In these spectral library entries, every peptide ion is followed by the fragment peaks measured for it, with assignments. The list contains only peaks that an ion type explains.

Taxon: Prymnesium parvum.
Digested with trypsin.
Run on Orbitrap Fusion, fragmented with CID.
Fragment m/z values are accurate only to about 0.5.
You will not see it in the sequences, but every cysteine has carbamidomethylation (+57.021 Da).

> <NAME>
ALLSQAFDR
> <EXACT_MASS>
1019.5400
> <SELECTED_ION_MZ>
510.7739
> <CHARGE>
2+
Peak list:
836.46(100) <y7>,723.36(88) <y6>,
185.21(57) <b2>,418.80(47) <y7^2+>,
837.44(45) <y7 13C>,501.79(43) <precursor-H2O^2+>,
298.20(39) <b3>,724.33(38) <y6 13C>,
437.15(31) <y3>,636.31(27) <y5>,
157.16(24) <a2 or y1-H2O>,385.27(19) <b4>,
290.17(18) <y2>,584.34(16) <b6>,
175.15(13) <y1>,508.29(10) <y4>,
495.32(9) <b5-H2O>,637.45(8) <y5 13C>,
846.41(6) <b8>,585.30(6) <b6 13C>,
438.26(6) <y3 13C>
Posterior probability: 99%

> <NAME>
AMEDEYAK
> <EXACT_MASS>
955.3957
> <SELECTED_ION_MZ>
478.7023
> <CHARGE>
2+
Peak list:
754.37(100) <y6>,203.08(26) <b2>,
175.08(23) <a2>,625.24(16) <y5>,
469.81(11) <precursor-H2O^2+>,443.29(9) <y7^2+>,
332.19(6) <b3>,510.23(4) <y4>,
810.21(4) <b7>,736.34(3) <y6-H2O>,
381.28(3) <y3>,885.37(2) <y7>,
147.17(2) <y1>,447.19(2) <b4>,
218.19(1) <y2>
Posterior probability: 99%